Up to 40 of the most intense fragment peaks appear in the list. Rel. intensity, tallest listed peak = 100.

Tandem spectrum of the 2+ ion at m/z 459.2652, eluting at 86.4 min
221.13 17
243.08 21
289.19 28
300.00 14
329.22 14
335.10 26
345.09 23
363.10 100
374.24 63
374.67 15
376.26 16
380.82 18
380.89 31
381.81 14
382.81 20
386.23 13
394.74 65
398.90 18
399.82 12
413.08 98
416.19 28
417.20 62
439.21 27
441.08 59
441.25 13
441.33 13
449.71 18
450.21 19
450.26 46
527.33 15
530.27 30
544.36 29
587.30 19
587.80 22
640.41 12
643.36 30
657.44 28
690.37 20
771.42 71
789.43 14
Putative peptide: EMLRAAVK
Probability: 0.99
Also possible: none
Modifications: none
Chemical formula: C39H72N12O11S
Precursor mass error: -0.6 ppm
Intensity explained: 29%
Peak assignments:
221.13 17 unassigned
243.08 21 b2-H2O
289.19 28 unassigned
300.00 14 unassigned
329.22 14 y6++
335.10 26 unassigned
345.09 23 unassigned
363.10 100 unassigned
374.24 63 unassigned
374.67 15 unassigned
376.26 16 unassigned
380.82 18 unassigned
380.89 31 unassigned
381.81 14 unassigned
382.81 20 unassigned
386.23 13 y7-NH3++
394.74 65 y7++
398.90 18 unassigned
399.82 12 unassigned
413.08 98 unassigned
416.19 28 unassigned
417.20 62 unassigned
439.21 27 unassigned
441.08 59 unassigned
441.25 13 unassigned
441.33 13 unassigned
449.71 18 unassigned
450.21 19 unassigned
450.26 46 parent-H2O++
527.33 15 y5-NH3
530.27 30 b4
544.36 29 y5
587.30 19 unassigned
587.80 22 unassigned
640.41 12 y6-NH3
643.36 30 unassigned
657.44 28 y6
690.37 20 unassigned
771.42 71 b7
789.43 14 unassigned

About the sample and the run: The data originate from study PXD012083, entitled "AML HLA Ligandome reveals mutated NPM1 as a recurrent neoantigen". The sample material stems from Homo sapiens. The sample: material: peripheral blood mononuclear cells; clinical group: acute myeloid leukemia; extract: HLA-bound peptides (immunoprecipitation). Note that the peptides were measured with no protease digestion. Which fragmentation method? CID.